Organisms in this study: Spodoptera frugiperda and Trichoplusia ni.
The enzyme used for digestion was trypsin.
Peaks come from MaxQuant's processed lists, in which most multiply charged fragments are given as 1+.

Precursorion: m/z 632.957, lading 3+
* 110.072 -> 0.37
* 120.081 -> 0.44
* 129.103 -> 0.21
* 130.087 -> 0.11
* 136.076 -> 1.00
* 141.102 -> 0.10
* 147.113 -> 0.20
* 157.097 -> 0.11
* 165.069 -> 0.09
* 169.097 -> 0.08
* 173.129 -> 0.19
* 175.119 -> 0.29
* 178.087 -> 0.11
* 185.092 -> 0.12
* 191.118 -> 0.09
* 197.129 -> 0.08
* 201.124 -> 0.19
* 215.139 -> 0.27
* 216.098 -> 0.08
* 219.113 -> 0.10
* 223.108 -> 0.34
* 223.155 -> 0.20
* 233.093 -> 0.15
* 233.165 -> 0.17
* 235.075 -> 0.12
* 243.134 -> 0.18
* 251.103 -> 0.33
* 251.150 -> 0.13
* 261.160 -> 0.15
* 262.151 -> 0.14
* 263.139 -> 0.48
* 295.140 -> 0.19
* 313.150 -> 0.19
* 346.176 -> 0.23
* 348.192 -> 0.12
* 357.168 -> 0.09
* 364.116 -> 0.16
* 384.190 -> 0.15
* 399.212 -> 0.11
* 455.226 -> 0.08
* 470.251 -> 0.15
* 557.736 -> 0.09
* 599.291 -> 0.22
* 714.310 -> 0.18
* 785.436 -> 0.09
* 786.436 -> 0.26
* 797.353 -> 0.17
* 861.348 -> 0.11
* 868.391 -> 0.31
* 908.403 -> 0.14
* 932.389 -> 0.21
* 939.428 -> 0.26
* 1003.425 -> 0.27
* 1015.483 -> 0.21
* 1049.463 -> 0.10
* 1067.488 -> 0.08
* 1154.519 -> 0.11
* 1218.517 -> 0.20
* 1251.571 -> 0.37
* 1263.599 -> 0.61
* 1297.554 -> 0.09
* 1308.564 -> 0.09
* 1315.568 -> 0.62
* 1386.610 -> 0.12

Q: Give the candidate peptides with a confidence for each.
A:
1. YSIFAPSQAAM[+15.9949]DEAHSR: 0.99

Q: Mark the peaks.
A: {"immonium H": 110.072, "immonium F": 120.081, "immonium Y": 136.076, "internal AP-CO": 141.102, "internal PS-CO": 157.097, "internal AP": 169.097, "internal SI-CO": 173.129, "y(1)": 175.119, "internal PS": 185.092, "internal FA-CO": 191.118, "internal SI": 201.124, "internal SQ": 216.098, "internal FA": 219.113, "a(2)": 223.108, "b(2)-H2O": 233.093, "internal IF-CO": 233.165, "b(2)": 251.103, "internal IF": 261.160, "y(2)": 262.151, "internal PSQ-H2O": 295.140, "internal PSQ": 313.150, "b(3)-H2O": 346.176, "internal SIF": 348.192, "internal APSQ": 384.190, "y(3)": 399.212, "internal PSQAA": 455.226, "y(4)": 470.251, "y(10)-NH3 2+": 557.736, "y(5)": 599.291, "y(6)": 714.310, "y(7)-CH4SO": 797.353, "y(7)": 861.348, "y(8)-CH4SO": 868.391, "y(8)": 932.389, "y(9)-CH4SO": 939.428, "y(9)": 1003.425, "y(10)-CH4SO": 1067.488, "y(11)-CH4SO": 1154.519, "y(11)": 1218.517, "y(12)-CH4SO": 1251.571, "y(12)-H2O": 1297.554, "y(12)": 1315.568, "y(13)": 1386.610}

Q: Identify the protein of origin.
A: polyribonucleotide nucleotidyltransferase (LOC118275858, A0A9R0DPT2, Spodoptera frugiperda), residues 628 to 644 (other genes whose proteins hold it: 1).

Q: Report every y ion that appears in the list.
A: y1, y2, y3, y4, y5, y6, y7, y8, y9, y11, y12 and y13.

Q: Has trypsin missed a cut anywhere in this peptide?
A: There are none.

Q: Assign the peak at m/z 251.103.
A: m/z: 251.103 | Ion: b(2) | Description: the first 2 residues (YS), charge 1+